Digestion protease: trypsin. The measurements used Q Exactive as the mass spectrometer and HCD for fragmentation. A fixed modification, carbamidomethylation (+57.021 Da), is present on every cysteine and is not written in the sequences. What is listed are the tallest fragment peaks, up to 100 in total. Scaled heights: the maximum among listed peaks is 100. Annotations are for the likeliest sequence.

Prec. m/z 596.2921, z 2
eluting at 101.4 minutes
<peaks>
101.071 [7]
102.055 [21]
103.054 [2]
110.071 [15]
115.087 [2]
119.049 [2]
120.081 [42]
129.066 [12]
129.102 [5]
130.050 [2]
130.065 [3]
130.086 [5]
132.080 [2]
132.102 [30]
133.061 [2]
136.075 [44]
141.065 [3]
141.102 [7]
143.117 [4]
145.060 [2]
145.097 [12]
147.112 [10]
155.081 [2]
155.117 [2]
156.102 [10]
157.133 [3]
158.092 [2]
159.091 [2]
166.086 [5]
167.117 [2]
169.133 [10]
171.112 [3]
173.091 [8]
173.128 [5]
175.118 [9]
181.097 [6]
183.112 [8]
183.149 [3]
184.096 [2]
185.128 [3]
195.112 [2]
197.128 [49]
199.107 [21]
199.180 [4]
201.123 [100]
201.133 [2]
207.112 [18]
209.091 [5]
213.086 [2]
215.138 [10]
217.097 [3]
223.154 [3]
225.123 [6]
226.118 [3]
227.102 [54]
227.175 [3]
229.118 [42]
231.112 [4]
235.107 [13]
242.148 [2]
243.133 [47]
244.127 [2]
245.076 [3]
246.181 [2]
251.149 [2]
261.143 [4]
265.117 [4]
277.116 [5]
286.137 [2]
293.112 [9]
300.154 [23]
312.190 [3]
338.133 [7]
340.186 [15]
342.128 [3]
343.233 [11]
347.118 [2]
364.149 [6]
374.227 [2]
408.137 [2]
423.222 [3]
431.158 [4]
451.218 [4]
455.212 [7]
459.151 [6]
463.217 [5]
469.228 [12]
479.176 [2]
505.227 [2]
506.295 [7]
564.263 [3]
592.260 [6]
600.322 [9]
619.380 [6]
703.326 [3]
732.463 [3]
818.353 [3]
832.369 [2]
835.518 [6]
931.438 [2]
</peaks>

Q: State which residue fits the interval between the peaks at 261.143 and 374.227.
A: A residue mass of 113.084, that of leucine or isoleucine (L/I), matches the observed gap of 113.084.

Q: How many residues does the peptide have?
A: It has 10 residues.

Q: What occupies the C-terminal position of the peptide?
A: Leucine or isoleucine, written L/I.

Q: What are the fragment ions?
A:
102.055,E immonium
132.102,y1
136.075,Y immonium
201.123,a2
229.118,b2
243.133,y2-H2O
261.143,y2
300.154,b3
340.186,internal PEI
364.149,internal AYE
374.227,y3
463.217,b4
469.228,internal EPEI
564.263,a5
592.260,b5
600.322,y5
818.353,b7
931.438,b8

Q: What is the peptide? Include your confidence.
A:
1. DIAYEPEIEI | confident

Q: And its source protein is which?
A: proteasome endopeptidase complex (bma-pbs-5, A0A0H5S712), residues 268 to 277.